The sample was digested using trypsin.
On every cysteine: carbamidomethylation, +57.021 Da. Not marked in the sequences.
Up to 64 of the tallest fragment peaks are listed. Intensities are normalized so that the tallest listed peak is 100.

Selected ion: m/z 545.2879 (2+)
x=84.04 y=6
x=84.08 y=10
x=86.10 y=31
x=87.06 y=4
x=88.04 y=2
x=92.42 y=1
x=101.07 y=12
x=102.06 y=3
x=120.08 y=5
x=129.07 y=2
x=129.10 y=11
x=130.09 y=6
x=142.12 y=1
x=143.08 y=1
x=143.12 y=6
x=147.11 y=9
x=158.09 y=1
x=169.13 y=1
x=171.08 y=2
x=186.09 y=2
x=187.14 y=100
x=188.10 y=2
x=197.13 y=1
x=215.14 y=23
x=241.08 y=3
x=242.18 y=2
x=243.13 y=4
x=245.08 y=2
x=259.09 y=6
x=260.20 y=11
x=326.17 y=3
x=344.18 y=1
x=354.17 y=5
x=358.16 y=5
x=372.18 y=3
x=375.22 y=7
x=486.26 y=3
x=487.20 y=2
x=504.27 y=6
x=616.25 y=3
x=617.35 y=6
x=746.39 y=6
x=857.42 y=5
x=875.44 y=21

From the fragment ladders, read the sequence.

Precursor m/z = 545.2879, charge = 2+, neutral mass = 1088.561 Da.

Take water plus a proton (19.018) as the start and read the y series from the C-terminus:
y1 147.11: +128.09 = K
y2 260.20: +113.09 = L/I
y3 375.22: +115.02 = D
y4 504.27: +129.05 = E
y5 617.35: +113.08 = L/I
y6 746.39: +129.04 = E
y7 875.44: +129.05 = E
What remains between the final y ion and the whole peptide (MH+)? 214.13 = possibly L/I + T

b series (read from the N-terminus; start 1.007, a proton):
b2 215.14: +214.13 = possibly L/I + T
b3 344.18: +129.04 = E

Combined: {214.13}EELEDLK. These steps give only the mass of each gap. L stands for leucine or isoleucine, which have the same mass.

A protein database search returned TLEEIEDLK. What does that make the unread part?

TL weighs 214.132, for the gap of 214.13.
Total: 1088.560 Da calculated, 1088.561 Da from the precursor.

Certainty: confident
Peak labels: 147.11 y1; 260.20 y2; 375.22 y3; 504.27 y4; 617.35 y5; 746.39 y6; 875.44 y7; 215.14 b2; 344.18 b3; 129.10 y1-H2O; 130.09 y1-NH3; 242.18 y2-H2O; 486.26 y4-H2O; 857.42 y7-H2O; 197.13 b2-H2O; 326.17 b3-H2O; 187.14 a2; 241.08 internal EE-H2O; 243.13 internal LE; 245.08 internal ED; 259.09 internal EE; 354.17 internal LEE-H2O; 358.16 internal IED; 372.18 internal LEE; 487.20 internal EIED; 84.04 imm. E-H2O; 84.08 imm. K-NH3; 86.10 imm. L/I; 88.04 imm. D; 102.06 imm. E